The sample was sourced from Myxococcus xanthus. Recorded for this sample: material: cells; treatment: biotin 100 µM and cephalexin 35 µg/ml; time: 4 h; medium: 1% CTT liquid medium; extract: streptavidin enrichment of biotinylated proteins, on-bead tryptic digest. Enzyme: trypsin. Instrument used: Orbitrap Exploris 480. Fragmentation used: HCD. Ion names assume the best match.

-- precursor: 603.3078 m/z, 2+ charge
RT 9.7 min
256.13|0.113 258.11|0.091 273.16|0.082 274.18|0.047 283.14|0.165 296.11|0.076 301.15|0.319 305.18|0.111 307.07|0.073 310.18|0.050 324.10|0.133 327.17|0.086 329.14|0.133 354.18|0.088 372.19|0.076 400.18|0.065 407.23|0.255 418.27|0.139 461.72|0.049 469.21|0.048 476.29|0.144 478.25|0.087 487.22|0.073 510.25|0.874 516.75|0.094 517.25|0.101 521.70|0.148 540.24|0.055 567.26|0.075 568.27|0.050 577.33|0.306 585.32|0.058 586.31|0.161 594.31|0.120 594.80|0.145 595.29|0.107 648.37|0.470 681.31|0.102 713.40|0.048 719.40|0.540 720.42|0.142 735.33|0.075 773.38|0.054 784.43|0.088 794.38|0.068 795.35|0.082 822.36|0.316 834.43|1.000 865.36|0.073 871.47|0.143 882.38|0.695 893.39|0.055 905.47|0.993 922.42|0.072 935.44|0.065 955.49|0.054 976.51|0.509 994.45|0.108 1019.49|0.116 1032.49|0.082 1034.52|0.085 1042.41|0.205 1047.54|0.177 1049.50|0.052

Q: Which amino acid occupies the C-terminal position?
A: Arginine, symbol R.

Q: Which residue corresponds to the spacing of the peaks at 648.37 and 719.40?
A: Gap of 71.03 observed, consistent with residue mass 71.04 for alanine (A).

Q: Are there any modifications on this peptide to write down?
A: No modifications to list.

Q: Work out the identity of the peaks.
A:
y_8	834.43
y_9	905.47
y_7	719.40
y_10	976.51
y_6	648.37
b_4	301.15
y_5	577.33
y_11	1047.54
b_4-18	283.14
prec-17^2	594.80
y_4	476.29
AAAD internal	329.14
prec-18^2	594.31
AAD internal	258.11
b_5-18	354.18
a_4	273.16
b_5	372.19
b_6	487.22
b_7-18	540.24
b_6-18	469.21
y_2	274.18

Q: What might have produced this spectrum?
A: SAAAADAATTTVR (confident, 99%)
Probable co-eluting peptide: YC(cam)SNNC(cam)PYK/2 at m/z 603.24, with y_2 310.18, b_2 324.10, y_3 407.23, y_4 567.26, y_5 681.31, y_6 795.35, y_7 882.38, y_8 1042.41